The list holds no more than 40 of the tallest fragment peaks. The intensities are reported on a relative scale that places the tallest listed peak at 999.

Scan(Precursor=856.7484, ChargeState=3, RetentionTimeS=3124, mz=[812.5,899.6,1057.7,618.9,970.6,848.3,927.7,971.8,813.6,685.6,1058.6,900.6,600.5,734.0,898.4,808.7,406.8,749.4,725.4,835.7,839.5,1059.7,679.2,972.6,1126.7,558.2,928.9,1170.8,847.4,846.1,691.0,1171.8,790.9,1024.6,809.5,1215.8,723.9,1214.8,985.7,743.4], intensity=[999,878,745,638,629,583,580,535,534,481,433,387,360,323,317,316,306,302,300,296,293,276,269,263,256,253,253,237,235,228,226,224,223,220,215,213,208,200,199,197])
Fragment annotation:
* 812.5 = y7
* 899.6 = y8
* 1057.7 = y10
* 970.6 = y9
* 927.7 = b19^2
* 813.6 = y7 isotope
* 1058.6 = y10 isotope
* 900.6 = y8 isotope
* 600.5 = y5
* 406.8 = y7^2
* 835.7 = b17^2
* 1126.7 = b11
* 1170.8 = y11
* 691.0 = b14-H2O^2
* 790.9 = b16-H2O^2
* 723.9 = y21^3
Suggested sequence: ASQIHTGNDSDQGSLSASPDALQLR
Reliability: high, 90%
Other candidates: n/a
Elemental formula: C104H170N34O42 | Monoisotopic mass: 2567.2212 Da | Precursor mass error: +0.9 ppm | Explained intensity: 50% | Backbone bonds with an ion: 9 of 24 | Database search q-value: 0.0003 | Species: Toxoplasma gondii | Residues whose order the peaks leave open: A1-I4, H5-D11, Q12-S14, A21-R25

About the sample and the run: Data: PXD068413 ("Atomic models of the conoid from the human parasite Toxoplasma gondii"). Origin (species): Toxoplasma gondii. Cryo-EM structures of the Toxoplasma gondii conoid complexes were determined and conoid proteins identified. Proteomics of isolated conoid preparations (gel-separated, pooled sections) supported protein identification; a single run is deposited. The digesting enzyme was trypsin. Mass spectrometer used: Orbitrap Eclipse. MS2 resolution: low (0.5 m/z tolerance).